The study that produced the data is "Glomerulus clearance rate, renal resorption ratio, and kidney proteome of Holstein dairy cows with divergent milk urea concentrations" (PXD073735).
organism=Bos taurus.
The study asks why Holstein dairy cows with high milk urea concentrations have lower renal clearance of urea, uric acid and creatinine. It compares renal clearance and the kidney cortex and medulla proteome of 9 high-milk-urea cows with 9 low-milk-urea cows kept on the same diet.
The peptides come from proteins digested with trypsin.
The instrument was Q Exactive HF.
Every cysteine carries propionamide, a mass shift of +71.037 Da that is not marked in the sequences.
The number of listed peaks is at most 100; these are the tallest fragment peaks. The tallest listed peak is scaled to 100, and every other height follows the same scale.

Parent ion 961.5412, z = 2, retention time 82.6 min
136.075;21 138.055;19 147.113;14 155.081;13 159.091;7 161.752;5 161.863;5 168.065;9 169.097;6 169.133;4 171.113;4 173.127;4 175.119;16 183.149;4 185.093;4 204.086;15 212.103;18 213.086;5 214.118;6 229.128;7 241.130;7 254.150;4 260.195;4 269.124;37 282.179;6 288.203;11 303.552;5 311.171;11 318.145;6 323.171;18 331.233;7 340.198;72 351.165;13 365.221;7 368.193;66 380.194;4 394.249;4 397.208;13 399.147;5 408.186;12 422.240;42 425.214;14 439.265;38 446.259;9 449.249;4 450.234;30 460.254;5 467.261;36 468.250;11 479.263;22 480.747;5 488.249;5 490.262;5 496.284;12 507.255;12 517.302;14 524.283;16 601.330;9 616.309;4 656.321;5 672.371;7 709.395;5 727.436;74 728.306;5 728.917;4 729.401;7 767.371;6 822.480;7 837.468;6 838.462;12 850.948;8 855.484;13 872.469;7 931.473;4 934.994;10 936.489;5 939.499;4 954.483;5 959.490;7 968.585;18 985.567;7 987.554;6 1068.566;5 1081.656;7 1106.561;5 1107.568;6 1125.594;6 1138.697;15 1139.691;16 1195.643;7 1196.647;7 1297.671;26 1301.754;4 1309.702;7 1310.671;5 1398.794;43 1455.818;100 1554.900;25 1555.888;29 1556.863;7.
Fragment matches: 136.075 [imm. Y], 147.113 [y1], 155.081 [b2], 171.113 [internal GL], 212.103 [internal PN], 214.118 [internal NV], 241.130 [a3], 254.150 [internal VGP], 260.195 [y2], 269.124 [b3], 282.179 [internal PIA], 311.171 [internal PNV], 318.145 [internal GPY], 331.233 [y3], 340.198 [a4], 351.165 [b4-NH3], 368.193 [b4], 397.208 [internal PIAD], 439.265 [a5], 446.259 [y4], 449.249 [b5-H2O], 450.234 [b5-NH3], 467.261 [b5], 496.284 [a6], 507.255 [b6-NH3], 517.302 [y5], 524.283 [b6], 672.371 [internal PYGLLQ], 727.436 [y7], 767.371 [b8-NH3], 837.468 [y8-H2O], 838.462 [y8-NH3], 855.484 [y8], 936.489 [b10-H2O], 968.585 [y9], 1081.656 [y10], 1138.697 [y11], 1139.691 [y11+i], 1195.643 [b12], 1196.647 [b12+i], 1301.754 [y12], 1398.794 [y13], 1455.818 [y14], 1554.900 [y15]
Hits: {"GPNVVGPYGLLQPIADAIK": "almost certain"}
Precursor mass error: +0.3 ppm
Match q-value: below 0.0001
Precursor neutral mass: 1921.068 Da
Order not shown by the fragments: G1-P2, P13-I14